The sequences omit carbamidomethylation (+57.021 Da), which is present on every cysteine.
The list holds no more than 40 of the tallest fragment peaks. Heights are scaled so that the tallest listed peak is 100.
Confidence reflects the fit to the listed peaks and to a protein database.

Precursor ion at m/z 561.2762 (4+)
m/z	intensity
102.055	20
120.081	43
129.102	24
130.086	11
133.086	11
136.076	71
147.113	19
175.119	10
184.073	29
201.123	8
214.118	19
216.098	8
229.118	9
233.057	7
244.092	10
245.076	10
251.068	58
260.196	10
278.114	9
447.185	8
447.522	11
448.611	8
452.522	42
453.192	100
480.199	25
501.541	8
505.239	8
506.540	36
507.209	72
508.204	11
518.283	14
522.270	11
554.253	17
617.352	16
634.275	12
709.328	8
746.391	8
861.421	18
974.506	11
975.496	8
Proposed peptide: VNYAGVTTNNYALDEVEELK
Confidence: 0.90
Alternative assignments: -
Mods: none; Molecular formula: C98H152N24O36; Theoretical neutral mass: 2241.0801 Da; Error: -2.0 ppm; Share of listed intensity explained: 30%; Cleavages seen: 9 of 19; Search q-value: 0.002; Protein match: Photosystem I reaction center subunit IV (D9Q98_003953, A0A9D4TRA9); Taxon: Chlorella vulgaris
Identified fragments:
* 102.06 = imm E
* 129.10 = y1-H2O
* 130.09 = y1-NH3
* 136.08 = imm Y
* 147.11 = y1
* 214.12 = b2
* 260.20 = y2
* 505.24 = b5
* 518.28 = y4
* 617.35 = y5
* 746.39 = y6
* 861.42 = y7
* 974.51 = y8

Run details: Species of origin: Chlorella vulgaris. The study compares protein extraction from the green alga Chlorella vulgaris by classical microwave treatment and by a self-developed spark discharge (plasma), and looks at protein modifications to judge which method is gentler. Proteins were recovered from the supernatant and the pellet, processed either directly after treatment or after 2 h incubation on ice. Cleaved with trypsin. Spectra were acquired by HCD fragmentation; the instrument was Q Exactive.